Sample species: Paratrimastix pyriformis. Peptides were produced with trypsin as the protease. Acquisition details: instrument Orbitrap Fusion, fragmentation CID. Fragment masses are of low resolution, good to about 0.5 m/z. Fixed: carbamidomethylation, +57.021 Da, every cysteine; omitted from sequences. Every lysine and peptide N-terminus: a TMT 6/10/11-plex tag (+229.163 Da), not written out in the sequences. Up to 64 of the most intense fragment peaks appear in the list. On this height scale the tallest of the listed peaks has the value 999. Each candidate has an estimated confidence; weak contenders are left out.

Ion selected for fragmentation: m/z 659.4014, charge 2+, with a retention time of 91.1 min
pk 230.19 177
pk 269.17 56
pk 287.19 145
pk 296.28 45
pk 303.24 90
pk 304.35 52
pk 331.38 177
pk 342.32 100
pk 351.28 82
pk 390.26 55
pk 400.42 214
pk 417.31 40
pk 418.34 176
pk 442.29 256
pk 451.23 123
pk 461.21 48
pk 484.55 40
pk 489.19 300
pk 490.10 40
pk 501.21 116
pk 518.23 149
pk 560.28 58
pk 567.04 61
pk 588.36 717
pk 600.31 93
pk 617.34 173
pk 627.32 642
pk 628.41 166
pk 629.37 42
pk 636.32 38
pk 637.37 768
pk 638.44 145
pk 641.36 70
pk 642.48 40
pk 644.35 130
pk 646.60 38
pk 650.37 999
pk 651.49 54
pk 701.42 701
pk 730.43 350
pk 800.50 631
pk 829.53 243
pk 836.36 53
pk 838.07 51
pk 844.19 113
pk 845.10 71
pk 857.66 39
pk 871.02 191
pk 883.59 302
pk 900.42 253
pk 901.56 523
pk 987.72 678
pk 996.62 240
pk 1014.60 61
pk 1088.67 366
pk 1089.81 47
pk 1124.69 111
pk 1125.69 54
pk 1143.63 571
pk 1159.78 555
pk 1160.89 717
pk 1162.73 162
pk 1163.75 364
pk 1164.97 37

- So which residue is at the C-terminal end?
  Arginine, written R.

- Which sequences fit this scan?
  1. TSAVLVTIER [very high]

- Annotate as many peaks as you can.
  650.37: p-H2O++, 588.36: b4, 701.42: b5, 987.72: y9, 800.50: b6, 1143.63: b9, 901.56: b7, 730.43: y6, 883.59: b7-H2O, 489.19: b3, 900.42: y8, 829.53: y7, 996.62: b8-H2O, 331.38: b1, 418.34: b2, 617.34: y5, 518.23: y4, 287.19: y2-NH3, 501.21: y4-NH3, 600.31: y5-NH3, 303.24: a1, 1014.60: b8, 560.28: a4, 390.26: a2, 461.21: a3, 417.31: y3, 490.10: b3 iso1

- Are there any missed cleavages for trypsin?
  Missed sites: 0.